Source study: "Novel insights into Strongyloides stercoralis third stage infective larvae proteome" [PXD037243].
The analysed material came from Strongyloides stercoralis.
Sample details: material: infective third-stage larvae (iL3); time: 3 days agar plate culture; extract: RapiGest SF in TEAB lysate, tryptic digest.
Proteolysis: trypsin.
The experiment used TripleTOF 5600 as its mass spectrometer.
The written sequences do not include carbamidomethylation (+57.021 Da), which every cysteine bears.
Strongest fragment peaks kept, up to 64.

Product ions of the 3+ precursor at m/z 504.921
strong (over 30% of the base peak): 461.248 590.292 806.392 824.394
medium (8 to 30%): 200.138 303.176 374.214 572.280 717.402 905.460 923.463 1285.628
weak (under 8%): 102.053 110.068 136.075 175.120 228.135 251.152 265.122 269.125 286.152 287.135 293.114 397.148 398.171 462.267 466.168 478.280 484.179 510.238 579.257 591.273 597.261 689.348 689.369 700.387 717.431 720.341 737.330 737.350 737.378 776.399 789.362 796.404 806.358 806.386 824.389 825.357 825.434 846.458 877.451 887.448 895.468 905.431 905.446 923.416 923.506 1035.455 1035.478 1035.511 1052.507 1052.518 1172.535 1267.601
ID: NIIHGSDSVESAQR (secure, 99%)
PTMs: none
Molecular formula: C61H101N21O24
Theoretical neutral mass: 1511.7328 Da
Explained intensity: 60%
Backbone bonds with an ion: 10 of 13
Ion assignments: 110.068 [Imm-H], 175.120 [y1], 200.138 [a2], 228.135 [b2], 251.152 [internal IH], 286.152 [y2-NH3], 287.135 [y5-NH3++], 303.176 [y2], 374.214 [y3], 397.148 [internal HGSD], 461.248 [y4], 478.280 [b4], 572.280 [y5-H2O], 590.292 [y5], 689.348 [y6], 720.341 [b7-NH3], 737.350 [b7], 776.399 [y7], 796.404 [a8], 806.386 [b8-H2O], 824.389 [b8], 895.468 [a9], 905.446 [b9-H2O], 923.463 [b9], 1035.478 [y10], 1052.507 [b10], 1172.535 [y11], 1267.601 [y12-H2O], 1285.628 [y12]